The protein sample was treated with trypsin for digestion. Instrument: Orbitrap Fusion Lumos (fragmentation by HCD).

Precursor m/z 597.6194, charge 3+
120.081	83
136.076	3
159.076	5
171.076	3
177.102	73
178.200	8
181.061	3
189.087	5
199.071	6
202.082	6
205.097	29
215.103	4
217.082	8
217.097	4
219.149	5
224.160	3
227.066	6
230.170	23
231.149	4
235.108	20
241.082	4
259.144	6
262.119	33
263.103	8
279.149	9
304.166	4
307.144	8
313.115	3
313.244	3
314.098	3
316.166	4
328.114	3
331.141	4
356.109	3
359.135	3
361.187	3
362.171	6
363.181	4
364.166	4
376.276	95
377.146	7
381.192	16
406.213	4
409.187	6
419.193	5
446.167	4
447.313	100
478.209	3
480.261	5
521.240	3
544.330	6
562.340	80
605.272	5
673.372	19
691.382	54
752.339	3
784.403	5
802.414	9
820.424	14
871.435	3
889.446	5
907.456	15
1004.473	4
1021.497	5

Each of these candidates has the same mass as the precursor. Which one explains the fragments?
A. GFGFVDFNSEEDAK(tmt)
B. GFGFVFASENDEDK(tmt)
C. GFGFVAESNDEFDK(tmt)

The answer is GFGFVDFNSEEDAK(tmt), option A. Matched b and y fragment ions: 11 for A, 4 for B and 4 for C.

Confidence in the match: confident, 99%
Labelled peaks: F immonium (120.081), a2+ (177.102), SE-CO internal (189.087), SE-H2O internal (199.071), NS internal (202.082), b2+ (205.097), VD internal (215.103), SE internal (217.082), y2++ (224.160), tag ion (230.170), DF-CO internal (235.108), b3+ (262.119), DF internal (263.103), GFV internal (304.166), FVD internal (362.171), y1+ (376.276), DFN internal (377.146), a4+ (381.192), b4+ (409.187), GFVD internal (419.193), y2+ (447.313), y3-H2O+ (544.330), y3+ (562.340), b6-H2O+ (605.272), y4-H2O+ (673.372), y4+ (691.382), b7-H2O+ (752.339), y5-H2O+ (802.414), y5+ (820.424), y6-H2O+ (889.446), y6+ (907.456), y7-NH3+ (1004.473), y7+ (1021.497)